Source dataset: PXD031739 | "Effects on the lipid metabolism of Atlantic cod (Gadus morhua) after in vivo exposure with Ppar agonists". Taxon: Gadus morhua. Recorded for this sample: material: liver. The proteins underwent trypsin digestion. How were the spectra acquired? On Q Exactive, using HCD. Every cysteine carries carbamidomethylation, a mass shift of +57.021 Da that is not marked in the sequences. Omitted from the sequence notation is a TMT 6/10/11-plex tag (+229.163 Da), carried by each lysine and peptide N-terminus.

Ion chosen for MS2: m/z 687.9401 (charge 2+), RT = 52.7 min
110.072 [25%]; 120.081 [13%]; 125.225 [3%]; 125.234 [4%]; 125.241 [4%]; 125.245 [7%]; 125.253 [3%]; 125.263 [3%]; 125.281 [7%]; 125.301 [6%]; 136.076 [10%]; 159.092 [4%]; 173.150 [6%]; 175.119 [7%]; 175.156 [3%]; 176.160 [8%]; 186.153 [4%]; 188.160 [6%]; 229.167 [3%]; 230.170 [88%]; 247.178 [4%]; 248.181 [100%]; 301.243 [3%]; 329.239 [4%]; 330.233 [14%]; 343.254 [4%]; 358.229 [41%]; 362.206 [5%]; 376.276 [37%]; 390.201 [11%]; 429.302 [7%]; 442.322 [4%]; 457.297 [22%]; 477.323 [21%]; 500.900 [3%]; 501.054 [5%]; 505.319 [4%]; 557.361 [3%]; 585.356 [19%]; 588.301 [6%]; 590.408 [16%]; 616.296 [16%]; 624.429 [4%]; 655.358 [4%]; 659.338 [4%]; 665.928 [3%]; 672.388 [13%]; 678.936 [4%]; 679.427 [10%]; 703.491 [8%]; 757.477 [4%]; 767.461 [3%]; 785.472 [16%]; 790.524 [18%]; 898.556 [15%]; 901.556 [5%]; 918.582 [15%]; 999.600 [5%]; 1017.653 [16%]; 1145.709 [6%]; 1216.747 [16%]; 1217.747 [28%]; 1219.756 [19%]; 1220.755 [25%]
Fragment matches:
230.170  cleaved tag
358.229  b1
376.276  y1
457.297  b2
477.323  y2
585.356  b3
790.524  y5
785.472  b5
1017.653  y7
590.408  y3
918.582  y6
898.556  b6
330.233  a1
672.388  b4
679.427  parent-NH3²⁺
703.491  y4
429.302  a2
999.600  b7
901.556  y6-NH3
757.477  a5
678.936  parent-H2O²⁺
655.358  b4-NH3
557.361  a3
767.461  b5-H2O
Possible peptides: {"QVQSLLTK": "confident, 99%"}
Modifications: only the fixed ones
Elemental formula: C56[13C]8H113N13[15N]2O17
Theoretical neutral mass: 1373.8648 Da
Share of listed intensity explained: 51%
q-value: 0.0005
Measured neutral mass: 1373.866 Da